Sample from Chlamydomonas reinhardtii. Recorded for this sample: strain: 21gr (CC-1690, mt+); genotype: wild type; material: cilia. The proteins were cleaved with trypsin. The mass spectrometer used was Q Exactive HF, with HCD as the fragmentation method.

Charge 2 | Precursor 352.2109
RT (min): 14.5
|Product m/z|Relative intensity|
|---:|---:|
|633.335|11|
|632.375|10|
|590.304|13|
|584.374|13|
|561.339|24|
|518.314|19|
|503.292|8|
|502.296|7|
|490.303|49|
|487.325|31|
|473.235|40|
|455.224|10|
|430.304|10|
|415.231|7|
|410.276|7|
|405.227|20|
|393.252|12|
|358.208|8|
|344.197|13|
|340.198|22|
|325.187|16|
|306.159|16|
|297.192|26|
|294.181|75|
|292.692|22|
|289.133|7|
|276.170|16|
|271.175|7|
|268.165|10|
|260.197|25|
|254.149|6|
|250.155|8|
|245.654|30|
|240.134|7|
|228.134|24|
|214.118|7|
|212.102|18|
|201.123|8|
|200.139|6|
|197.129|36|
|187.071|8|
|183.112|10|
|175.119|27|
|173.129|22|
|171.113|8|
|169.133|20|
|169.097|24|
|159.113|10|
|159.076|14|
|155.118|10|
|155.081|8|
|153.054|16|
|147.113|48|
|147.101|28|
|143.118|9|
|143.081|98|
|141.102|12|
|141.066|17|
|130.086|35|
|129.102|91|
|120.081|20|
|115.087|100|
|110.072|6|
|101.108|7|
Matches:
1. AAAPVFK 0.99
Mods: none | Formula: C34H54N8O8 | Calculated mass: 702.4065 Da | Precursor error: +1.1 ppm | Intensity explained: 49% | Protein's organism: Chlamydomonas reinhardtii | Measured neutral mass: 702.407 Da
Fragment matches:
147.113 → y1
294.181 → y2
393.252 → y3
490.303 → y4
245.654 → y4 2+
561.339 → y5
632.375 → y6
143.081 → b2
214.118 → b3
129.102 → y1-H2O
130.086 → y1-NH3
276.170 → y2-H2O
115.087 → a2
240.134 → int(AAP)
268.165 → int(APV)
344.197 → int(PVF)
415.231 → int(APVF)
101.108 → immonium K
120.081 → immonium F
Likely interfering peptide: KAASDPGGLLK, charge 3, m/z 352.87; its peaks: b2 200.139, y2 260.197, b3 271.175, b4 358.208, y4 430.304, b5 473.235, y5 487.325, y6 584.374